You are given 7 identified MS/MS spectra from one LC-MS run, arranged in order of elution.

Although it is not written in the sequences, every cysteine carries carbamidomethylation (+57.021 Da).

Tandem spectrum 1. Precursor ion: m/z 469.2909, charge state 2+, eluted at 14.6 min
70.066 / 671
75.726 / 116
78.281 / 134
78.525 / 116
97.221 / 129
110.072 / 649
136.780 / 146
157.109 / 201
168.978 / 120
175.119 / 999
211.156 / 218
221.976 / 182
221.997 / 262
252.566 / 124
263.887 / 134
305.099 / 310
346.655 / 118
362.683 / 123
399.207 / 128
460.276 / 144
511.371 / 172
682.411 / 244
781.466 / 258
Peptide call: RVIGIHSR, 0.98
Matched intensity: 46%
Protein: Elongation factor 3 (SMACR_03040, A0A8S8ZNZ7)
Taxon: Sordaria macrospora
Interpreted peaks:
110.072 imm(H)
157.109 y1-H2O+
175.119 y1+
399.207 y3+
460.276 parent-H2O++
682.411 y6+
781.466 y7+

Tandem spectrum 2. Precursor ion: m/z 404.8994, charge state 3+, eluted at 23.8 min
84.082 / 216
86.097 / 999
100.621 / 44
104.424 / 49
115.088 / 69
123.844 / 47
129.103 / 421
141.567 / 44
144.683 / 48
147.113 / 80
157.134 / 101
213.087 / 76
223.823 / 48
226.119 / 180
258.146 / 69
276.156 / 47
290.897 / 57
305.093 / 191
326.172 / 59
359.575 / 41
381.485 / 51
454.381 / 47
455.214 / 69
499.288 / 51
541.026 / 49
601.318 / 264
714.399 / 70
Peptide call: IAADKLPDIEK, 0.90
Matched intensity: 72%
Protein: Non-repetitive nucleoporin (SMACR_01145, A0A8S8ZP08)
Taxon: Sordaria macrospora
Interpreted peaks:
84.082 imm(K-NH3)
86.097 imm(L/I)
129.103 y1-H2O+
147.113 y1+
157.134 a2+
213.087 internal-PD
258.146 y2-H2O+
276.156 y2+
326.172 internal-LPD
455.214 internal-PDIE
499.288 b5+
601.318 y5+
714.399 y6+

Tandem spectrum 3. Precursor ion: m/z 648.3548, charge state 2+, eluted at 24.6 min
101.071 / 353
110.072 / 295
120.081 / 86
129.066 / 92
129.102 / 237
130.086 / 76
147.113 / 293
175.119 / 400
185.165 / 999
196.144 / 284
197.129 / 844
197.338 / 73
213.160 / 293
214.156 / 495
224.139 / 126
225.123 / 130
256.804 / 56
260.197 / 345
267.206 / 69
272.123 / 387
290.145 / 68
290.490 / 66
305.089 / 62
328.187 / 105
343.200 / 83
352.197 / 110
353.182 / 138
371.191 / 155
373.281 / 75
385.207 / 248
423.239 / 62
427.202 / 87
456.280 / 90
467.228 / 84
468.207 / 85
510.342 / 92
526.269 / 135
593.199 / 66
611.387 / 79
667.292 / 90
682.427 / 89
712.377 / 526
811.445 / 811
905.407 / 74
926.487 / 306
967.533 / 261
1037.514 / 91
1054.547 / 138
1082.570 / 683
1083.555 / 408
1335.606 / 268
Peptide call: QLQDEATHILK, 0.99
Matched intensity: 33%
Protein: K Homology domain-containing protein (SMACR_06322, A0A8S9A2Y0)
Taxon: Sordaria macrospora
Interpreted peaks:
101.071 a1+
110.072 imm(H)
129.102 y1-H2O+
130.086 y1-NH3+
147.113 y1+
214.156 a2+
224.139 b2-H2O+
225.123 b2-NH3+
260.197 y2+
352.197 b3-H2O+
353.182 b3-NH3+
373.281 y3+
467.228 b4-H2O+
468.207 b4-NH3+
510.342 y4+
611.387 y5+
667.292 b6-H2O+
682.427 y6+
905.407 b8-H2O+
926.487 y8+
1037.514 y9-NH3+
1054.547 y9+

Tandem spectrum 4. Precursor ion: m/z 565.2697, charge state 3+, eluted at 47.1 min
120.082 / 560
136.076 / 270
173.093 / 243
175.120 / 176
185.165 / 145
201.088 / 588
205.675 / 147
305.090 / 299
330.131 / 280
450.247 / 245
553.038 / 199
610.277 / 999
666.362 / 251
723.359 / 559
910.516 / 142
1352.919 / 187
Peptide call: AEELQDGDIICFQR, 0.90
Matched intensity: 69%
Protein: ubiquitinyl hydrolase 1 (SMACR_02643, A0A8S9A397)
Taxon: Sordaria macrospora
Interpreted peaks:
120.082 imm(F)
173.093 a2+
175.120 y1+
201.088 b2+
330.131 b3+
450.247 y3+
610.277 y4+
723.359 y5+

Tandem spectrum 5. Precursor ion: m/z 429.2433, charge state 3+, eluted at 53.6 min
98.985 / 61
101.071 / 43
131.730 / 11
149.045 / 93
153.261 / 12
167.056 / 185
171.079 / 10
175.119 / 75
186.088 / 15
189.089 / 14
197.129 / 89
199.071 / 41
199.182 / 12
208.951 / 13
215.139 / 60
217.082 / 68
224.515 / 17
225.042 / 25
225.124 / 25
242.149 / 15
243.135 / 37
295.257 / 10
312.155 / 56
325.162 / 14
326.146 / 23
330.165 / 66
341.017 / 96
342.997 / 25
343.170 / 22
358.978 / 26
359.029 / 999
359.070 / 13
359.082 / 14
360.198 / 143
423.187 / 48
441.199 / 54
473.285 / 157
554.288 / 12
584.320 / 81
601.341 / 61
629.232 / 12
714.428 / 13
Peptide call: ELSELLQLGQR, 0.99
Matched intensity: 32%
Protein: 26S proteasome regulatory subunit RPN2 (SMACR_08623, A0A8S8ZDR2)
Taxon: Sordaria macrospora
Interpreted peaks:
101.071 imm(Q)
175.119 y1+
215.139 a2+
225.124 b2-H2O+
243.135 b2+
312.155 b3-H2O+
330.165 b3+
343.170 y3-NH3+
360.198 y3+
441.199 b4-H2O+
473.285 y4+
554.288 b5-H2O+
584.320 y5-NH3+
601.341 y5+
714.428 y6+

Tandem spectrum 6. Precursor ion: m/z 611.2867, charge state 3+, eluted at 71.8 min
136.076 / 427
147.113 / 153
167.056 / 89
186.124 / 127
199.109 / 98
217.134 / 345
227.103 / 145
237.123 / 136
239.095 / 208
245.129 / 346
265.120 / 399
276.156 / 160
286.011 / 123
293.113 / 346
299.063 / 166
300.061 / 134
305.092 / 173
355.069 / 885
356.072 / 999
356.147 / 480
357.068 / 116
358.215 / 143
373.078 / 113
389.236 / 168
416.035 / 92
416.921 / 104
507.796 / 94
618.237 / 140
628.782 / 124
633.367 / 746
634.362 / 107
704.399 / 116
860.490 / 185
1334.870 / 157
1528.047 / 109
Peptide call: YEFPEEFDAAPFLEK, 0.90
Matched intensity: 39%
Protein: ubiquitinyl hydrolase 1 (SMACR_02643, A0A8S9A397)
Taxon: Sordaria macrospora
Interpreted peaks:
136.076 imm(Y)
147.113 y1+
265.120 a2+
276.156 y2+
293.113 b2+
356.147 internal-PEE
358.215 internal-PFL
389.236 y3+
618.237 internal-PEEFD
633.367 y5+
704.399 y6+

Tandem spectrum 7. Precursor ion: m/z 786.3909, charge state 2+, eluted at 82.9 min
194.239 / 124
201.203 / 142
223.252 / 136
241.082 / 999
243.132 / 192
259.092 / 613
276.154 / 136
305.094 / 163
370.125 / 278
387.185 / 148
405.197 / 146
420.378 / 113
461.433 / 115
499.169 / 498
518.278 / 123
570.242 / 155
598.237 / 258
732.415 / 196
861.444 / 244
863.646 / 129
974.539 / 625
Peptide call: [Gln->pyro-Glu]-QEEEVLETLLEEK, 0.99
Matched intensity: 83%
Protein: E3 ubiquitin-protein ligase listerin (SMACR_04659, A0A8S8ZRZ2)
Taxon: Sordaria macrospora
Interpreted peaks:
241.082 b2+
243.132 internal-LE
259.092 internal-EE
276.154 y2+
370.125 b3+
387.185 y3-H2O+
405.197 y3+
499.169 b4+
518.278 y4+
570.242 a5+
598.237 b5+
732.415 y6+
861.444 y7+
974.539 y8+

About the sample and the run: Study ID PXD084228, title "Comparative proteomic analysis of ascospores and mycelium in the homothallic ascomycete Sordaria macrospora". Sample from Sordaria macrospora. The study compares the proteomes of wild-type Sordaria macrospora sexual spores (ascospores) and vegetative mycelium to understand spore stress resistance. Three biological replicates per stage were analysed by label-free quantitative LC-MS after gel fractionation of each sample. Experimental condition: genotype: wild type; medium: SWG medium. The digestion used trypsin. MS2 spectra: HCD, acquired on Q Exactive HF.